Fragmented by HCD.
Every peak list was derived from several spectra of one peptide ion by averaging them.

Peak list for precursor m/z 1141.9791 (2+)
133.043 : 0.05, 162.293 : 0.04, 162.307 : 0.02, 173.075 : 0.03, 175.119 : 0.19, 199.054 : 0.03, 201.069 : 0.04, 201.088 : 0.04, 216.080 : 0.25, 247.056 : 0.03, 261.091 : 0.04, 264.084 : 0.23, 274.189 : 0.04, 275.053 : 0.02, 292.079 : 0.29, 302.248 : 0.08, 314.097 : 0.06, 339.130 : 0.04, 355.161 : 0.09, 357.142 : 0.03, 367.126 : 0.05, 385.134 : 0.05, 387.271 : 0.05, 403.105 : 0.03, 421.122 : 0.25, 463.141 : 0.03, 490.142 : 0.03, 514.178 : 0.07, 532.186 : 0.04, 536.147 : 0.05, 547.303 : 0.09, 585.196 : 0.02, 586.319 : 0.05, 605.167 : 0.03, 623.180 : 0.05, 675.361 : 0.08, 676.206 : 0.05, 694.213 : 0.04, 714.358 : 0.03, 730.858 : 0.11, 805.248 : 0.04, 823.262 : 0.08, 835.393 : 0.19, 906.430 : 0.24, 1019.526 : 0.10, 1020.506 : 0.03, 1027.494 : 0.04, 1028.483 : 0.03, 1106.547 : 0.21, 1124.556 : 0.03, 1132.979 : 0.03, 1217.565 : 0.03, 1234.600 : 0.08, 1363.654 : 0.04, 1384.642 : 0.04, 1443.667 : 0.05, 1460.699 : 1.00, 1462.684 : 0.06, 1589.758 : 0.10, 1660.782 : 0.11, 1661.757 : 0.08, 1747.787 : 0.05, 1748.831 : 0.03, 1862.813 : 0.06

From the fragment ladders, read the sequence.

The neutral mass of the precursor (m/z 1141.9791, 2+) is 2281.944 Da.

y series, read from the C-terminus, starting from water plus a proton (19.018):
y1 175.119: +156.101 = R
y2 274.189: +99.070 = V
y3 387.271: +113.082 = L/I
y 547.303: +160.032 = a gap that may be C + G (this step gives no order)
y 675.361: +128.058 = Q
y 835.393: +160.032 = a gap that may be C + G (this step gives no order)
y 906.430: +71.037 = A
y 1106.547: +200.117 = a gap that may be L/I + S, or T + V (this step gives no order)
y 1234.600: +128.053 = Q
y 1363.654: +129.054 = E
y 1460.699: +97.045 = P
y 1589.758: +129.059 = E
y 1660.782: +71.024 = A
Last y ion to whole peptide (MH+): 622.17 = a gap, left open

b ladder, read from the N-terminal end, beginning with a proton (1.007):
b 292.079: +291.072 = a gap, left open
b 421.122: +129.043 = E
b 536.147: +115.025 = perhaps D
b 623.180: +87.033 = S
b 694.213: +71.033 = A
b 823.262: +129.049 = E

Reading, N- to C-terminus: (291.072 Da)E(115.025 Da)SAEPEQ(200.117 Da)A(160.032 Da)Q(160.032 Da)LVR (unresolved stretches are given as masses). L is written for L/I.

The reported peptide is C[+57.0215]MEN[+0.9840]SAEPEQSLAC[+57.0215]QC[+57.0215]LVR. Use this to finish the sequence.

C[+57.0215]M accounts for the 291.072 gap (calc. 291.071).
N[+0.9840] accounts for the 115.025 gap (calc. 115.027).
SL accounts for the 200.117 gap (calc. 200.116).
C[+57.0215] accounts for the 160.032 gap (calc. 160.031).
C[+57.0215] accounts for the 160.032 gap (calc. 160.031).
Its calculated mass is 2281.944 Da, and the precursor gives 2281.944.

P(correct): 0.99
Marked peaks: 175.12 y1 | 274.19 y2 | 387.27 y3 | 547.30 y4 | 675.36 y5 | 835.39 y6 | 906.43 y7 | 1106.55 y9 | 1234.60 y10 | 1363.65 y11 | 1460.70 y12 | 730.86 y12 2+ | 1589.76 y13 | 1660.78 y14 | 292.08 b2 | 421.12 b3 | 536.15 b4 | 623.18 b5 | 694.21 b6 | 823.26 b7 | 1217.57 y10-NH3 | 1443.67 y12-NH3 | 605.17 b5-H2O | 676.21 b6-H2O | 805.25 b7-H2O | 133.04 a1 | 264.08 a2 | 1132.98 precursor-H2O 2+ | 201.09 internal AE | 261.09 internal ME | 355.16 internal PEQ